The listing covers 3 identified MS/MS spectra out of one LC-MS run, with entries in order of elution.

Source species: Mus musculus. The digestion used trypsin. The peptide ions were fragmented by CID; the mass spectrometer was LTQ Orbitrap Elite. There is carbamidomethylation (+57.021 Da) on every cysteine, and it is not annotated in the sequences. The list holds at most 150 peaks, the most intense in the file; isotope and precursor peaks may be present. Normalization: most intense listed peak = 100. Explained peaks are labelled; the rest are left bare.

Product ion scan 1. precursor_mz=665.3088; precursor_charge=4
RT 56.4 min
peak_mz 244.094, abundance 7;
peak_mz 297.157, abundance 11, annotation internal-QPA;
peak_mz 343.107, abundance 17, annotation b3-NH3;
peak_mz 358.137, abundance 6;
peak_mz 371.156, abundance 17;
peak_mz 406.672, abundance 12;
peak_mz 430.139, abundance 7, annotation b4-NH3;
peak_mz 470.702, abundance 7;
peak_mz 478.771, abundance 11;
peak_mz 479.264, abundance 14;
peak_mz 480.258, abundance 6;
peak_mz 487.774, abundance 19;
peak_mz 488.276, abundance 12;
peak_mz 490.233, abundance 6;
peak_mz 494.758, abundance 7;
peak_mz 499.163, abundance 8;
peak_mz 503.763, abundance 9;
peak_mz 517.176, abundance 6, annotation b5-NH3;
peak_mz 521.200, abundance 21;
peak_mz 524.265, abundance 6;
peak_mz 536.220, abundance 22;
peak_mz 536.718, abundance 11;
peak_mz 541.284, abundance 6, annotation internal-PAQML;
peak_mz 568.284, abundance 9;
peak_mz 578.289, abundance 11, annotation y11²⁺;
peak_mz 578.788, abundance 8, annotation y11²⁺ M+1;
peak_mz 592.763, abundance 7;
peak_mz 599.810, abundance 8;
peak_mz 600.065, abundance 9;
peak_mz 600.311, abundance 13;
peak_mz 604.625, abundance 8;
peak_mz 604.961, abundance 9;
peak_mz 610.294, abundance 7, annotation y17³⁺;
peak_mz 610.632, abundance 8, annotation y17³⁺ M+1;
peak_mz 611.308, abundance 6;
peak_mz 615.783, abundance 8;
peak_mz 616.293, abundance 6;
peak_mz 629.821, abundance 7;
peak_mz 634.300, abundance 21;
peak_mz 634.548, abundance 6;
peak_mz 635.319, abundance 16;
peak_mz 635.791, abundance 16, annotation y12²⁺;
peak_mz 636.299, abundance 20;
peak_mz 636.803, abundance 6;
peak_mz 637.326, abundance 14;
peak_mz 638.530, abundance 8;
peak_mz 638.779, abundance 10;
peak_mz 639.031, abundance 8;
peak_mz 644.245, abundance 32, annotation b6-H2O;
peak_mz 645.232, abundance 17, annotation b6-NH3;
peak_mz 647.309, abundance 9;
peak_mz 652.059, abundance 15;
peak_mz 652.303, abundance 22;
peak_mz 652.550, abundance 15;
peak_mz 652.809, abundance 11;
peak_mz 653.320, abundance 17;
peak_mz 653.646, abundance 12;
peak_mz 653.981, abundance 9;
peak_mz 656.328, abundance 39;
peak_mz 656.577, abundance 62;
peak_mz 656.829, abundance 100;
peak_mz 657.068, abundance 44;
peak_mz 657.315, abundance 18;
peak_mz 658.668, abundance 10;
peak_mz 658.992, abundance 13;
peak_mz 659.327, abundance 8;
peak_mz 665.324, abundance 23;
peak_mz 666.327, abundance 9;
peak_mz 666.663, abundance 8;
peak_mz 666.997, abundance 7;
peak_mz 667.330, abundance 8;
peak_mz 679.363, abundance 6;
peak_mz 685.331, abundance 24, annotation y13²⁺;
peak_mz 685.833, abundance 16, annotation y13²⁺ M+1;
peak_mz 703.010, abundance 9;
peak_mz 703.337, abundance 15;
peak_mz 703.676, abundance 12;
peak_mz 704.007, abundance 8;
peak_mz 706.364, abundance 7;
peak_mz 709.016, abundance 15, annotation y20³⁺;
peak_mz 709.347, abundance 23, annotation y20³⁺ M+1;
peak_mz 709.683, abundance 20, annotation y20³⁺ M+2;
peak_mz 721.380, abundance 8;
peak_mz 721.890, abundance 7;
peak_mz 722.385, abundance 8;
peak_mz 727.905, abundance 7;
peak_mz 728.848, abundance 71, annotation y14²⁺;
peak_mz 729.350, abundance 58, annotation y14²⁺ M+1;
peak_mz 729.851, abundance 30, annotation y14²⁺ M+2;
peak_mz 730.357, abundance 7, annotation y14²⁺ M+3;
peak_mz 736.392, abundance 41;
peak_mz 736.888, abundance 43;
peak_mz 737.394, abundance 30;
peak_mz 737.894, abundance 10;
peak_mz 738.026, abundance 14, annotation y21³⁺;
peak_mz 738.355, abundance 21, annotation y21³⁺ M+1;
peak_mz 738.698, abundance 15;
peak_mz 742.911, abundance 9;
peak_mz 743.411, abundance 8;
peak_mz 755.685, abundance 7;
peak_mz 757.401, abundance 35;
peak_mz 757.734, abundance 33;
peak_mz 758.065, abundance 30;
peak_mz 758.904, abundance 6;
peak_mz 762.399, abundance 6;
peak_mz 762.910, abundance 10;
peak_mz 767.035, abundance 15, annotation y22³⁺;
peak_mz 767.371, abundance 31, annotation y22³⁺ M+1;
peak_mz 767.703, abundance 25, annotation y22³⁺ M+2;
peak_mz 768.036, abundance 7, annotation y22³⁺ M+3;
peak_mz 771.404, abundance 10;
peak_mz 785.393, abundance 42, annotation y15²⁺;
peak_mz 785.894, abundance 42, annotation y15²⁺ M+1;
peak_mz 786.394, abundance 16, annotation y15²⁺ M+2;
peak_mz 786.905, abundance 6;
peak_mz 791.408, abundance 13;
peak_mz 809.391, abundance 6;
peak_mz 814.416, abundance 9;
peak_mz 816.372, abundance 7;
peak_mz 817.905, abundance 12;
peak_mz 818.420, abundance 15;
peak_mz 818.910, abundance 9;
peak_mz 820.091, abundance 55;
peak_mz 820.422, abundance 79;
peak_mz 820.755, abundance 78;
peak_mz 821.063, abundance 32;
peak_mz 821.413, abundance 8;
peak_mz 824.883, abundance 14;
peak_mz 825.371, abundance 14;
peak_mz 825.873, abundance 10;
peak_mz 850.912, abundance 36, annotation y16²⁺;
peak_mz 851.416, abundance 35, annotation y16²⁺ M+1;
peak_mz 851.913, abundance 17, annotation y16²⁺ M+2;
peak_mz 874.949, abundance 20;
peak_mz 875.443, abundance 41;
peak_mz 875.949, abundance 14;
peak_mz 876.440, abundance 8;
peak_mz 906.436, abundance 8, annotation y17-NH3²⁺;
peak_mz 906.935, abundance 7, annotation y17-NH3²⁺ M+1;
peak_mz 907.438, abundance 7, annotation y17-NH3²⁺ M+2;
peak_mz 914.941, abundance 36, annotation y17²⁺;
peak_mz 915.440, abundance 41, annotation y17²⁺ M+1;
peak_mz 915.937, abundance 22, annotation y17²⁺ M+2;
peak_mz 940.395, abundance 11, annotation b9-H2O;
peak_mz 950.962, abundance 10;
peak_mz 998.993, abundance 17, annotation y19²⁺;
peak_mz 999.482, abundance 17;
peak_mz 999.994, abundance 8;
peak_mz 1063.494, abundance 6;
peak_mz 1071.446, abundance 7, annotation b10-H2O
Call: QACSSQPAQMLSVDTGHADRQASGR
Assignment confidence: 0.90
Explained intensity: 33%; Backbone bonds with an ion: 11 of 24; Protein match: Tau-tubulin kinase 1 (Ttbk1, Q6PCN3); Residues whose order the peaks leave open: Q1-C3, P7-A8, T15-R25

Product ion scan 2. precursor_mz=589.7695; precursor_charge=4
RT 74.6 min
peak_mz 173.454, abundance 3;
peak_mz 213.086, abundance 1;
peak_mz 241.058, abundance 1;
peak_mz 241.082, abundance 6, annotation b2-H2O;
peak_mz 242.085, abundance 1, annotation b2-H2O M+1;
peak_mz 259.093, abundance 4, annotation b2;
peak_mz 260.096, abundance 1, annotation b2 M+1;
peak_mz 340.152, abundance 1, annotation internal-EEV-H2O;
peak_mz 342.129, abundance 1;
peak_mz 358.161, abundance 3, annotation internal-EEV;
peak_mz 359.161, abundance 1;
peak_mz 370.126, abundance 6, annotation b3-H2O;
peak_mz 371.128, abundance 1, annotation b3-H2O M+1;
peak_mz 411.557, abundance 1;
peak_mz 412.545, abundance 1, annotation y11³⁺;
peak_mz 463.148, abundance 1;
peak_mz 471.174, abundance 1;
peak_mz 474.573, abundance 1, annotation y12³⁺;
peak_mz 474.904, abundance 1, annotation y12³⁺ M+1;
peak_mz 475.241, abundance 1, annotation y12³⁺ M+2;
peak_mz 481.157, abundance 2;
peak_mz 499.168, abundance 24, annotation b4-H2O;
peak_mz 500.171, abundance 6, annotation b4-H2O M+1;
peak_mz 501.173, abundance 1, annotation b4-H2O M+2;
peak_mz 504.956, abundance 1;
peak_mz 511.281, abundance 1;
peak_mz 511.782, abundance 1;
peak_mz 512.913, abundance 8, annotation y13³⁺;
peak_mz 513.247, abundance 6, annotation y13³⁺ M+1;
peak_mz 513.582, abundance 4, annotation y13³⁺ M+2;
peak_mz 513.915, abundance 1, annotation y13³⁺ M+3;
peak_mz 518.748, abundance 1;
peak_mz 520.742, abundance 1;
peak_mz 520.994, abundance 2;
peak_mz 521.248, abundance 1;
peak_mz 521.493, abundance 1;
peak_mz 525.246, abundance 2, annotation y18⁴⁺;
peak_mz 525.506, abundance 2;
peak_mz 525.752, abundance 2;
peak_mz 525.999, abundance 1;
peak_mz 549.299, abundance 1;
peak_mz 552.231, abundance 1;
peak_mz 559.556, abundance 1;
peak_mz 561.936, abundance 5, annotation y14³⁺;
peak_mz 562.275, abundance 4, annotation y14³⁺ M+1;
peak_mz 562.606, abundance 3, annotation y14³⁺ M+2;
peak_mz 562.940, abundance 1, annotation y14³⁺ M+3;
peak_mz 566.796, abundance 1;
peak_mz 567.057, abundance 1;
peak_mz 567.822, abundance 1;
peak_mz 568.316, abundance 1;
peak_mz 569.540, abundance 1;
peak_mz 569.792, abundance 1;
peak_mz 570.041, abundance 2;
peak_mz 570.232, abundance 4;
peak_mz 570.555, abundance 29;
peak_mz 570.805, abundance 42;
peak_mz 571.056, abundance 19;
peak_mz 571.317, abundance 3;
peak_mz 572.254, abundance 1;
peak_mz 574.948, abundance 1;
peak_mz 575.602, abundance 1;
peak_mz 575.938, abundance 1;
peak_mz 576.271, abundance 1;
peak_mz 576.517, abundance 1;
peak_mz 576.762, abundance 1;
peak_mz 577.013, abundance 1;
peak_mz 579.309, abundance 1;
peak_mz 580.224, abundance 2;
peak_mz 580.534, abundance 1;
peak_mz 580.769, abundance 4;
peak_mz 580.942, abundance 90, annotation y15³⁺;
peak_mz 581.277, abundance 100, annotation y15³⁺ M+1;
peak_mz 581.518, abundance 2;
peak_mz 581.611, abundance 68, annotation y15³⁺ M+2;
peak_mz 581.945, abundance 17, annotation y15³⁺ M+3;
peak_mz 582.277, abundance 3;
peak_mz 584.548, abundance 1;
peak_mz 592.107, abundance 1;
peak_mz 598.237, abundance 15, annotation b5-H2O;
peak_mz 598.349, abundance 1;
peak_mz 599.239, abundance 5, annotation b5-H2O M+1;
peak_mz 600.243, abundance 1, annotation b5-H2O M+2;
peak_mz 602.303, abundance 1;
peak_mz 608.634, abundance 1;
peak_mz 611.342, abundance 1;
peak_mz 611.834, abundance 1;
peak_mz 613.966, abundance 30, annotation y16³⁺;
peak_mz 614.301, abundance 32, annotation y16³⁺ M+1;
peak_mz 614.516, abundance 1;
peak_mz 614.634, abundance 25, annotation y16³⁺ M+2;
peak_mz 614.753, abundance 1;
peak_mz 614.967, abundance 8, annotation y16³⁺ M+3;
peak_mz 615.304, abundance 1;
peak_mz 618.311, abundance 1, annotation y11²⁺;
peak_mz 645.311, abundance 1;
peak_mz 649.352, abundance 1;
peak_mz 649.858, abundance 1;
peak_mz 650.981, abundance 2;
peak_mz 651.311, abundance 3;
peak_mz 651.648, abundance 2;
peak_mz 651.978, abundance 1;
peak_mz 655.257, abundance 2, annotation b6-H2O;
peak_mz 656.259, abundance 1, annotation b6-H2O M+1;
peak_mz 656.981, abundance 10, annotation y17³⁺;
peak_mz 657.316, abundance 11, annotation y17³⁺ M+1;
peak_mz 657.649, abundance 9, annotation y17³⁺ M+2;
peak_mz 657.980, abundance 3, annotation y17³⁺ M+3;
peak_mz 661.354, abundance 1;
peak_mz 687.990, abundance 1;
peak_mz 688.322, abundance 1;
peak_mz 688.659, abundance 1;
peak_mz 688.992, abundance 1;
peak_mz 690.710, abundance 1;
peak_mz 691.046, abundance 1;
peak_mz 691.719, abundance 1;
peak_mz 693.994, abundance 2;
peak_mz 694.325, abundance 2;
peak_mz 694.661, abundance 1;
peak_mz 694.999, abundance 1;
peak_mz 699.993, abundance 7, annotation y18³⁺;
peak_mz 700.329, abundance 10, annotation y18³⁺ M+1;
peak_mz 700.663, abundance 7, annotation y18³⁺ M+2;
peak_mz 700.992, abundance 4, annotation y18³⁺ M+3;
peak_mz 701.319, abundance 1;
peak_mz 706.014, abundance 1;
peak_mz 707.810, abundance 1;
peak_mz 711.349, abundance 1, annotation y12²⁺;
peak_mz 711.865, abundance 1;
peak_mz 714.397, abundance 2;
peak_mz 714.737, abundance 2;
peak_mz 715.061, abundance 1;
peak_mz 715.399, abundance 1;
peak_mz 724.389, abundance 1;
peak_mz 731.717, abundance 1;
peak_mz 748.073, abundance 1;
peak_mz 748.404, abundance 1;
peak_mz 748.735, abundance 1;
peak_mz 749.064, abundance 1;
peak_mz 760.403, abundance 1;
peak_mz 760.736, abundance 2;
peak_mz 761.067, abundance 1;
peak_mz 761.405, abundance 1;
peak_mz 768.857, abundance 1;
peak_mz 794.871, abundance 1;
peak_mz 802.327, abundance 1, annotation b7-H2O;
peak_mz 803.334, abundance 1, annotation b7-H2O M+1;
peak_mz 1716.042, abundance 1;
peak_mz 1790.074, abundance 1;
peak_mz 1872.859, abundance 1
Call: EEEEVGFDWSDRNTNMAAKK
Assignment confidence: 0.90
Explained intensity: 74%; Backbone bonds with an ion: 8 of 19; Protein match: Plectin (Plec, Q9QXS1); Residues whose order the peaks leave open: S10-K20

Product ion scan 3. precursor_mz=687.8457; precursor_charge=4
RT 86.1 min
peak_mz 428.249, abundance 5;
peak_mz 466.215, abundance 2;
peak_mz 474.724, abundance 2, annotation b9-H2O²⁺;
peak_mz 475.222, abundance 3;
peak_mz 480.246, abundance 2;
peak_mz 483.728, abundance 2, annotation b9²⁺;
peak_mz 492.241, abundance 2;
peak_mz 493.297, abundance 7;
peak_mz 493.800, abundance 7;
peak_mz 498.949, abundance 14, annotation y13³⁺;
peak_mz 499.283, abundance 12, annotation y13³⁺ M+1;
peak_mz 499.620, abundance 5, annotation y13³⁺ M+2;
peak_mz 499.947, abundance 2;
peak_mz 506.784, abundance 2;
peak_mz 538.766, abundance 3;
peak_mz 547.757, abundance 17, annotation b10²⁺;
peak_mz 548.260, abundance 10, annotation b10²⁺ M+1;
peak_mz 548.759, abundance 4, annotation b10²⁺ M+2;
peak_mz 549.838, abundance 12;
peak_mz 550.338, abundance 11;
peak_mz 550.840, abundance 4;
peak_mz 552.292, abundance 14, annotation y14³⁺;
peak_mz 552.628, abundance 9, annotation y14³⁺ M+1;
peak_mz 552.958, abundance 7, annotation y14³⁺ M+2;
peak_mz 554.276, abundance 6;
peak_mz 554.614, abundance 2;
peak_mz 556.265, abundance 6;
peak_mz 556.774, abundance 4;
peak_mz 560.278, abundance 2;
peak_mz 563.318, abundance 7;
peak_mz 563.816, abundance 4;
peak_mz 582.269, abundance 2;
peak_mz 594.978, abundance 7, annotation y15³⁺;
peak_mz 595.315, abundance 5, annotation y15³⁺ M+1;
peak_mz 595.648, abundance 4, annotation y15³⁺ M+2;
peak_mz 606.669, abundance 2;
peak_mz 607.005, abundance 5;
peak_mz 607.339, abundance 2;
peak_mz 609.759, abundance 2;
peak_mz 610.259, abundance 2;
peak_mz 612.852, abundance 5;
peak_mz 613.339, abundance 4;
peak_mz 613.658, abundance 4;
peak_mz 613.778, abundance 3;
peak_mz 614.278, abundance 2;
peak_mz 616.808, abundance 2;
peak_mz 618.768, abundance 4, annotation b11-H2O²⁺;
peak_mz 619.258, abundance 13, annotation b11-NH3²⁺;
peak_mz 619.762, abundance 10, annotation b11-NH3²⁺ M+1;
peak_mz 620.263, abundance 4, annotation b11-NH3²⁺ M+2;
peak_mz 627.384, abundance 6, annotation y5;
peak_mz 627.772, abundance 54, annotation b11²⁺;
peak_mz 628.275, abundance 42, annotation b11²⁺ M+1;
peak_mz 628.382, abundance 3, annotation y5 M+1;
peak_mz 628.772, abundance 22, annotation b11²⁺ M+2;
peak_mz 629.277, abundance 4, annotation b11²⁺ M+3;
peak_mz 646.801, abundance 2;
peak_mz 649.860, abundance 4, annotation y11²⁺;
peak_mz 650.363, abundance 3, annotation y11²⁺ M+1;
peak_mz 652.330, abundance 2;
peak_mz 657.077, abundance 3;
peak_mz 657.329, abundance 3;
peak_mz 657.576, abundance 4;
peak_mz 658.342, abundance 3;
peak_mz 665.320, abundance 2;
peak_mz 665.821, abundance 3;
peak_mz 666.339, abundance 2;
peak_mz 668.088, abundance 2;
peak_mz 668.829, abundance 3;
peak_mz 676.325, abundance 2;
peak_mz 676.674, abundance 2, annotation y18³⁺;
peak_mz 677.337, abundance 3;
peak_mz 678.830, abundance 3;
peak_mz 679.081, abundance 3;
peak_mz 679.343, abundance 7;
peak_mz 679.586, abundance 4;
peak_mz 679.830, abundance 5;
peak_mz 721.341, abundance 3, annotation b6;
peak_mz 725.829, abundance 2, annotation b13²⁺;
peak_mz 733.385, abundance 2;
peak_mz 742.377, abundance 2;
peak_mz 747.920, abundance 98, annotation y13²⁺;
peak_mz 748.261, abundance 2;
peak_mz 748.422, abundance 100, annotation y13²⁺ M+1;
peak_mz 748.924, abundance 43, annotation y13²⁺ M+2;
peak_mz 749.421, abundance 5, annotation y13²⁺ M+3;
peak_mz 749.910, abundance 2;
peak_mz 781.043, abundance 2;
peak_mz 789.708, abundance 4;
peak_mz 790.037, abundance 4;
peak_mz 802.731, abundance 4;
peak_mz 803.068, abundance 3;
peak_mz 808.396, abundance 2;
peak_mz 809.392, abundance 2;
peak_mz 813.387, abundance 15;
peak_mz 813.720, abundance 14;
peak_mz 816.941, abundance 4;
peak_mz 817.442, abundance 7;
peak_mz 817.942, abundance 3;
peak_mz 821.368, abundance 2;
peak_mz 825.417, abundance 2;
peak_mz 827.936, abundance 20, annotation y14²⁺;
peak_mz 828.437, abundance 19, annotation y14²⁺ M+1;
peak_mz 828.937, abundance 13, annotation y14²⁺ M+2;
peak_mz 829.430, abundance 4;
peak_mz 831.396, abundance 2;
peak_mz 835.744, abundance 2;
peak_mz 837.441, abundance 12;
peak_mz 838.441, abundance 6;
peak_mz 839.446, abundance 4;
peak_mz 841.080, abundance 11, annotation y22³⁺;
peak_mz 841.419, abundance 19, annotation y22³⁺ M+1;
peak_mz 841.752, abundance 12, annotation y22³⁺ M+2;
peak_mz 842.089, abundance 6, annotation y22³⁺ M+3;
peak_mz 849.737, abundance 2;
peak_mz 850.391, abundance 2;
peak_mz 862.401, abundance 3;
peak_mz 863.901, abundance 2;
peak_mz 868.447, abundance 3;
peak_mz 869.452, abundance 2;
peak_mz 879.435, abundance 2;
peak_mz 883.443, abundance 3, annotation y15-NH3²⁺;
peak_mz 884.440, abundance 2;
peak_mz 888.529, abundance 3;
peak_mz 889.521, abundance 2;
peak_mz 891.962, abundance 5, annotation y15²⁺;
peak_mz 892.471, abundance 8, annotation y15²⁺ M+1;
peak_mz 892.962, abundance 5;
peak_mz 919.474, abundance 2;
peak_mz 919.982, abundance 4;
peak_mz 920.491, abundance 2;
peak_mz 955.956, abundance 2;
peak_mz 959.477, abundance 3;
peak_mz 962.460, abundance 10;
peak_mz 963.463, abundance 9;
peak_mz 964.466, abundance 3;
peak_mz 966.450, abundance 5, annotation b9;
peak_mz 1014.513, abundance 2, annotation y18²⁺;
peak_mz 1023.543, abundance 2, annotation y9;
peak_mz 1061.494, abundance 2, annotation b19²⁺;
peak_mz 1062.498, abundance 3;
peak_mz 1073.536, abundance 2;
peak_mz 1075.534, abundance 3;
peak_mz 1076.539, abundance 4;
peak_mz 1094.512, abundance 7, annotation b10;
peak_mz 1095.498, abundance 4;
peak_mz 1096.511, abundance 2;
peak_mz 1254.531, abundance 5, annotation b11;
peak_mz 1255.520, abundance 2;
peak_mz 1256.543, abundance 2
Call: NLCHPVSSAQCPVFKPSPDPELLR
Assignment confidence: 0.90
Explained intensity: 64%; Backbone bonds with an ion: 8 of 23; Protein match: Integrator complex assembly factor WDR73 (Wdr73, Q9CWR1); Residues whose order the peaks leave open: N1-L2, C3-V6, S7-A9, P12-V13, F14-K15, P16-D19, P20-R24